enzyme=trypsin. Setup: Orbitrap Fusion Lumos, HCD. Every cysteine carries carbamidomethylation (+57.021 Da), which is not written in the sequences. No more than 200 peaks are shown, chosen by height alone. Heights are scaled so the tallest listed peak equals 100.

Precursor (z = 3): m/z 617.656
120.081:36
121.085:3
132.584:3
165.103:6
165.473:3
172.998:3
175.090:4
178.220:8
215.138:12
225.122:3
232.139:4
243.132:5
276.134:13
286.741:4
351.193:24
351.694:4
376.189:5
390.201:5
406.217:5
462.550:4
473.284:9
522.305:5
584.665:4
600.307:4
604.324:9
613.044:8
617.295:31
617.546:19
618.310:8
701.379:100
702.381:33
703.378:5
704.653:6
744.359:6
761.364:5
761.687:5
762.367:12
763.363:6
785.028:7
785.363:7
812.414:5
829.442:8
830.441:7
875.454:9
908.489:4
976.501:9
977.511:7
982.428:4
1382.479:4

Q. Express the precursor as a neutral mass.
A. Computed: 1849.946 Da. Method: (m/z − 1.00728) × 3.

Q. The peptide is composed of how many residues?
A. It contains 16 residues.

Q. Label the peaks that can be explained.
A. 232.139 -> y2, 473.284 -> y4, 604.324 -> y5, 701.379 -> y6, 351.193 -> y6^2+, 829.442 -> y7, 976.501 -> y8, 243.132 -> b2, 390.201 -> b3, 762.367 -> b7, 875.454 -> b8, 812.414 -> y7-NH3, 225.122 -> b2-H2O, 600.307 -> b5-H2O, 744.359 -> b7-H2O, 215.138 -> a2, 276.134 -> internal FQ, 376.189 -> internal FLD, 120.081 -> immonium F, 121.085 -> immonium F M+1, 351.694 -> y6^2+ M+1, 702.381 -> y6 M+1, 703.378 -> y6 M+2, 763.363 -> b7 M+1, 830.441 -> y7 M+1, 977.511 -> y8 M+1

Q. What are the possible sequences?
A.
1) ELFLDSGIFQPMLQGR - 99%

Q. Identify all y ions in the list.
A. y2, y4, y5, y6, y7 and y8.

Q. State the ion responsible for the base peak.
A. m/z 701.379 corresponds to y6, i.e. the last 6 residues (PMLQGR), charge 1+.

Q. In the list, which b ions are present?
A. b2, b3, b7 and b8.

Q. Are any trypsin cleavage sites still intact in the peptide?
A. None.